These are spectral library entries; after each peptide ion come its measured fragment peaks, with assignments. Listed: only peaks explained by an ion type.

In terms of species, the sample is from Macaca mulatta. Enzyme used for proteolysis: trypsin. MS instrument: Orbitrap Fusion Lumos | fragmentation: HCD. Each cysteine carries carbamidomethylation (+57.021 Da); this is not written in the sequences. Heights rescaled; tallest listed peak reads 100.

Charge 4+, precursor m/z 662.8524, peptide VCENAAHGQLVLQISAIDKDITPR
- (232.111; 21) (a2+)
- (260.106; 48) (b2+)
- (486.304; 30) (y4+)
- (540.751; 31) (b10++)
- (558.307; 22) (y10++)
- (614.851; 19) (y11++)
- (638.086; 23) (y23++++)
- (638.337; 43) (y23++++ iso1)
- (678.879; 24) (y12++)
- (729.425; 19) (y6+)
- (735.422; 40) (y13++)
- (754.088; 31) (y21+++)
- (784.956; 26) (y14++)
- (797.101; 100) (y22+++)
- (844.452; 54) (y7+)
- (850.443; 100) (y23+++)
- (934.040; 37) (y17++)
- (957.540; 29) (y8+)
- (1002.572; 24) (y18++)
- (1028.577; 29) (y9+)
- (1080.490; 30) (b10+)
- (1115.603; 71) (y10+)
- (1228.695; 37) (y11+)
Confidence: 99%